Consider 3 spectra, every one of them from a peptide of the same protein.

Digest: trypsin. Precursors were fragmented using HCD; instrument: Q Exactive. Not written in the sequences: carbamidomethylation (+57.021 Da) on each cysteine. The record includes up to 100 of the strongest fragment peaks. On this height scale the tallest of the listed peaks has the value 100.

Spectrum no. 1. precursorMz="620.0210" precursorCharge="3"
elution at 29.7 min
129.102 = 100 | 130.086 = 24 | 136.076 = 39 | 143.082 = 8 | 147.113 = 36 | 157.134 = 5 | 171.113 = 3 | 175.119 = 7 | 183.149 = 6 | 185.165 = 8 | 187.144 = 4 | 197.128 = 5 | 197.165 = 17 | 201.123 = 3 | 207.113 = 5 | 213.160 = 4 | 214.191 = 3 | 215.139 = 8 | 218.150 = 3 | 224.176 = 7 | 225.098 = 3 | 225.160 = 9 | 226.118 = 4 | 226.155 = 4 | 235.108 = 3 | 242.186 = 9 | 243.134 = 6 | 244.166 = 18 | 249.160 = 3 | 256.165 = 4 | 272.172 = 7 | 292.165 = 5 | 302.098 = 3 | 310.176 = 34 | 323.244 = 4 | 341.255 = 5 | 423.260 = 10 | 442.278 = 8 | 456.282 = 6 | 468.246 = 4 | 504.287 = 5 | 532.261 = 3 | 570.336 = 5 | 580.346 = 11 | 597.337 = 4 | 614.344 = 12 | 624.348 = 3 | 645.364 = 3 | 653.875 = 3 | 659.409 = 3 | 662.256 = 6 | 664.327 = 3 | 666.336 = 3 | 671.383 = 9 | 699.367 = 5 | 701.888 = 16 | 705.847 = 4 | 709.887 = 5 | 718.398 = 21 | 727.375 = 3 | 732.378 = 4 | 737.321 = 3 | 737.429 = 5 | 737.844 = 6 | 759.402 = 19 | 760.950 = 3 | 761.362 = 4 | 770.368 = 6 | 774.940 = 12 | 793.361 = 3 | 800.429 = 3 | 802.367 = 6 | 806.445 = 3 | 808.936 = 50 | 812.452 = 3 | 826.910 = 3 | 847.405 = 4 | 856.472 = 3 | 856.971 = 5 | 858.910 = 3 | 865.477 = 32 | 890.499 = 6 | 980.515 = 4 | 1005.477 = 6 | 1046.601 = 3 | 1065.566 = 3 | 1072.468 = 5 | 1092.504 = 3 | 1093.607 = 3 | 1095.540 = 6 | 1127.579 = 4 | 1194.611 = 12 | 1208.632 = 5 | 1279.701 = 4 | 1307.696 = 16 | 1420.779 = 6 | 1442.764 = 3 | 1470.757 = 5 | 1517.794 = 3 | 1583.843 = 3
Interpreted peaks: 147.113 (y1 +K), 310.176 (y2 +Y), 423.260 (y3 +L), 890.499 (y7), 1046.601 (y8 +R), 580.346 (y9++ +I), 701.888 (y11++ +NE), 1517.794 (y12 +D), 759.402 (y12++), 808.936 (y13++ +V), 865.477 (y14++ +L), 242.186 (b2 +KL), 341.255 (b3 +V), 456.282 (b4 +D), 699.367 (b6 +NE), 812.452 (b7 +I), 597.337 (b10++ +RPQ), 653.875 (b11++ +L), 718.398 (b12++ +E), 774.940 (b13++ +L), 856.472 (b14++ +Y), 129.102 (y1-H2O), 130.086 (y1-NH3), 292.165 (y2-H2O), 800.429 (y13-NH3++), 856.971 (y14-NH3++), 224.176 (b2-H2O), 225.160 (b2-NH3), 323.244 (b3-H2O), 645.364 (b11-NH3++), 709.887 (b12-NH3++), 214.191 (a2), 614.344 (prec-NH3+++), 185.165 (int(LV-CO)), 213.160 (int(LV)), 215.139 (int(EI-CO)), 226.118 (int(PQ)), 243.134 (int(EI)), 468.246 (int(PQLE)), 136.076 (imm(Y))
Proposed sequence: KLVDNEIRPQLELYK - 99%

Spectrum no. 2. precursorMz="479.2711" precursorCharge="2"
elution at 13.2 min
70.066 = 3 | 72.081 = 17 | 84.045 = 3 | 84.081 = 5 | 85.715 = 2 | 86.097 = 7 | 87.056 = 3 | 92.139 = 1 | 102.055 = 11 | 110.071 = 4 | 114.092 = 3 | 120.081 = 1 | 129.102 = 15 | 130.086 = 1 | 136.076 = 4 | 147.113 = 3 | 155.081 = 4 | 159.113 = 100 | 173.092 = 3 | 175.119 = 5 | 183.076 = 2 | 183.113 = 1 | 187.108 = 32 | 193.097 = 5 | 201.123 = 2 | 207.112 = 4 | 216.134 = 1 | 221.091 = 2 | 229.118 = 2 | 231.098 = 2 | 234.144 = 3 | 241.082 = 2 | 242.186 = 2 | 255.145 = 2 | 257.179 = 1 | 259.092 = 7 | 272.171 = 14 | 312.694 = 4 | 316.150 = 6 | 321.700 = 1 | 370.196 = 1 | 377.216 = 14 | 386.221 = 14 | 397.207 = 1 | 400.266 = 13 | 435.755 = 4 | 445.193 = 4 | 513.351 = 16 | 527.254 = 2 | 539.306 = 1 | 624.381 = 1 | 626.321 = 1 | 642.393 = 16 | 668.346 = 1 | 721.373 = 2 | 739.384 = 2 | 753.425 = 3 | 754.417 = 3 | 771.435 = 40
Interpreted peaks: 175.119 (y1 +R), 272.171 (y2 +P), 400.266 (y3 +K), 513.351 (y4 +I), 257.179 (y4++), 642.393 (y5 +E), 321.700 (y5++), 771.435 (y6 +E), 386.221 (y6++), 435.755 (y7++ +V), 187.108 (b2 +SV), 316.150 (b3 +E), 445.193 (b4 +E), 255.145 (y2-NH3), 624.381 (y5-H2O), 312.694 (y5-H2O++), 753.425 (y6-H2O), 377.216 (y6-H2O++), 159.113 (a2), 201.123 (int(VE-CO)), 229.118 (int(VE)), 231.098 (int(EE-CO)), 241.082 (int(EE-H2O)), 242.186 (int(IK)), 259.092 (int(EE)), 70.066 (imm(P)), 72.081 (imm(V)), 84.045 (imm(E-H2O)), 84.081 (imm(K-NH3)), 86.097 (imm(L/I)), 102.055 (imm(E))
Proposed sequence: SVEEIKPR - 99%

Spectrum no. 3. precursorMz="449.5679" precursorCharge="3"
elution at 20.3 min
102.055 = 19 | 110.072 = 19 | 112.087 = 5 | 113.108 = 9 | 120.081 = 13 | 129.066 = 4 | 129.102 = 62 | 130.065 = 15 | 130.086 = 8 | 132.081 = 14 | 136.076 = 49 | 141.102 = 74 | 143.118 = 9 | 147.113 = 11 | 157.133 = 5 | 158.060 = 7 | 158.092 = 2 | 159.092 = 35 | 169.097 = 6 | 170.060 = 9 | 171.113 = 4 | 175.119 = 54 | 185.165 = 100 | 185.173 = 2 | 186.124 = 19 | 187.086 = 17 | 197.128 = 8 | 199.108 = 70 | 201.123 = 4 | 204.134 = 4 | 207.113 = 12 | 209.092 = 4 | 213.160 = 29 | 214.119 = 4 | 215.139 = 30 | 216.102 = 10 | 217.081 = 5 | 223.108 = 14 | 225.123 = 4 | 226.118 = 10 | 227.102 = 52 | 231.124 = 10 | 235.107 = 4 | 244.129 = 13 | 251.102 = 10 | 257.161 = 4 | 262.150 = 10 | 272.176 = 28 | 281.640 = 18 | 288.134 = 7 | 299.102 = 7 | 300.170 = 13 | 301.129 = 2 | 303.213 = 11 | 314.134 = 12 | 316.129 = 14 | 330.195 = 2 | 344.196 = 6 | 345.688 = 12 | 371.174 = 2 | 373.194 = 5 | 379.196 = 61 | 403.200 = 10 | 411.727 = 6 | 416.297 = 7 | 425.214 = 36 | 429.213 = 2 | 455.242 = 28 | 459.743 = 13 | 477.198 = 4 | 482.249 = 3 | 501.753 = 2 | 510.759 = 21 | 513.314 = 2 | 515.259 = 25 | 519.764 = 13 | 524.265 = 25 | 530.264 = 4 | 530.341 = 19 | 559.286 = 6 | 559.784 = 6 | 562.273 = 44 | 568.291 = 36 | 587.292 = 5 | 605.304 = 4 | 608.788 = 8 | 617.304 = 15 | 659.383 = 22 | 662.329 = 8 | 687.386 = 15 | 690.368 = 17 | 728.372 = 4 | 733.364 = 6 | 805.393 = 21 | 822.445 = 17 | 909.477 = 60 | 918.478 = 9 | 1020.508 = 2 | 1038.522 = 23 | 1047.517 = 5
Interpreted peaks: 175.119 (y1 +R), 262.150 (y2 +S), 425.214 (y3 +Y), 562.273 (y4 +H), 281.640 (y4++), 690.368 (y5 +K), 345.688 (y5++), 805.393 (y6 +D), 403.200 (y6++), 918.478 (y7 +I), 459.743 (y7++), 1047.517 (y8 +E), 524.265 (y8++), 617.304 (y9++ +W), 300.170 (b2 +LW), 429.213 (b3 +E), 158.092 (y1-NH3), 515.259 (y8-H2O++), 608.788 (y9-NH3++), 272.176 (a2), 102.055 (imm(E)), 110.072 (imm(H)), 112.087 (imm(R-NH3)), 136.076 (imm(Y)), 159.092 (imm(W))
Proposed sequence: LWEIDKHYSR - 99%
Likely co-fragmented peptide: VLPESYENLKR, 3+, precursor 449.91. Ions: 213.160 (b2), 303.213 (y2), 416.297 (y3), 530.341 (y4), 659.383 (y5), 822.445 (y6), 909.477 (y7), 1038.522 (y8)

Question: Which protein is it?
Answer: DUF438 domain-containing protein (Cthe_1509, A3DFK8, Acetivibrio thermocellus).

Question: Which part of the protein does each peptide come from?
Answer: SVEEIKPR (27-34), KLVDNEIRPQLELYK (108-122), LWEIDKHYSR (140-149).

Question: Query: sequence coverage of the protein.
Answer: 8% of the protein: 33 of 411 residues.